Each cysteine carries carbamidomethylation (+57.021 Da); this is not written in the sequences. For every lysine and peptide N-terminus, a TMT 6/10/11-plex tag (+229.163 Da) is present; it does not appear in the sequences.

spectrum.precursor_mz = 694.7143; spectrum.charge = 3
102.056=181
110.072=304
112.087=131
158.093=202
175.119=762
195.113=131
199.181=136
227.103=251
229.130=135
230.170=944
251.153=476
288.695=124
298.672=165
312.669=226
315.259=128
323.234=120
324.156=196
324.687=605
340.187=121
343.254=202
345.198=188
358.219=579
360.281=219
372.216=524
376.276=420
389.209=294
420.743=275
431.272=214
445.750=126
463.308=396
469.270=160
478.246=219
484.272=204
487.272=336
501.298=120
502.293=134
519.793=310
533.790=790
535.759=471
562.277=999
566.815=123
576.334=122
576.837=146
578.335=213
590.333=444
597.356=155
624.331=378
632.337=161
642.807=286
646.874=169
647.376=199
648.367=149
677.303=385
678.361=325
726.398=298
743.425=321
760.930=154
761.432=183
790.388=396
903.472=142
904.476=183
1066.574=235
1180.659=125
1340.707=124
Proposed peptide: DRLEPPELILDANMAR
Estimated confidence: 99%
Next best: none close
Mods: only the fixed ones | Chemical formula: C87[13C]4H153N24[15N]O28S | Monoisotopic mass: 2081.1142 Da | Precursor mass error: +3.3 ppm | Matched intensity: 55% | Backbone bonds with an ion: 11 of 15 | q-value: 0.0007 | Organism: Mus musculus
Peak identities: 102.056: E immonium | 112.087: R-NH3 immonium | 158.093: y1-NH3 | 175.119: y1 | 195.113: internal PP | 227.103: internal EP | 229.130: y2-NH3 | 230.170: tag ion | 251.153: b2^2 | 324.156: internal EPP | 340.187: internal LEP | 345.198: b1 | 372.216: b4^2 | 420.743: b5^2 | 469.270: b6^2 | 484.272: b2-NH3 | 501.298: b2 | 533.790: b7^2 | 562.277: y5 | 590.333: b8^2 | 597.356: b3-NH3 | 646.874: b9^2 | 647.376: b9^2+i | 677.303: y6 | 726.398: b4-NH3 | 743.425: b4 | 760.930: b11^2 | 761.432: b11^2+i | 790.388: y7 | 903.472: y8 | 1066.574: b7

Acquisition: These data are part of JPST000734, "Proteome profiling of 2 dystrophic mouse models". The specimen is from Mus musculus. Protease for the digest: trypsin. Fragment spectra were generated by HCD and measured on Q Exactive.